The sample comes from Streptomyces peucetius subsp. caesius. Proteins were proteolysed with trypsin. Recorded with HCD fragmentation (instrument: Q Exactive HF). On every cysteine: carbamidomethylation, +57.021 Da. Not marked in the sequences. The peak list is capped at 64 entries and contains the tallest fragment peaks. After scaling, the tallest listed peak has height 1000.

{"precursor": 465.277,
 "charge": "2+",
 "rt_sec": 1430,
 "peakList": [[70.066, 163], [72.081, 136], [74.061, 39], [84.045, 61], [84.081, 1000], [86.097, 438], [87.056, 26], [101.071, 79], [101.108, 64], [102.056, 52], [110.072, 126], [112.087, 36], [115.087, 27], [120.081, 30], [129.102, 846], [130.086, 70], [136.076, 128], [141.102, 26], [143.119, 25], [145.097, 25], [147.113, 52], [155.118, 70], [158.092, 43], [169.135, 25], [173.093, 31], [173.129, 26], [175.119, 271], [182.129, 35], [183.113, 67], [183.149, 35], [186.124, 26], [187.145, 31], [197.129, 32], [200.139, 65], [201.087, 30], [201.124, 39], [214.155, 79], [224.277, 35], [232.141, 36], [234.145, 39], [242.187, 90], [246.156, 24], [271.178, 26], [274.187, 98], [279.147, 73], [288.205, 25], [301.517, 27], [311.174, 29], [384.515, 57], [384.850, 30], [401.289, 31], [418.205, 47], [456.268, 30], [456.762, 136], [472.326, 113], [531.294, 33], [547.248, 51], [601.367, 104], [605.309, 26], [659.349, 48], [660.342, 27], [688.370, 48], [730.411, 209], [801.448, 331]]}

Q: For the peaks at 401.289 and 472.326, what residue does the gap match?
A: Taking the difference yields 71.037, in agreement with alanine (A), residue mass 71.037.

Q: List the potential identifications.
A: KAEEALLR (confidence 99%)

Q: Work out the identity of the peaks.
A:
imm E-H2O 84.045
imm K-NH3 84.081
imm L/I 86.097
a1 101.108
imm E 102.056
imm R-NH3 112.087
y1-NH3 158.092
y1 175.119
b2-H2O 182.129
b2-NH3 183.113
b2 200.139
y2-NH3 271.178
y2 288.205
b3-H2O 311.174
y3 401.289
prec-H2O 2+ 456.268
prec-NH3 2+ 456.762
y4 472.326
y5 601.367
y6 730.411
y7 801.448

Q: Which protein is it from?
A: Thymidylate kinase (tmk, A0ABY6IA16), residues 853 to 860.

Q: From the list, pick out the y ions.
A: y1, y2, y3, y4, y5, y6 and y7.

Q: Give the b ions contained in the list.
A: b2.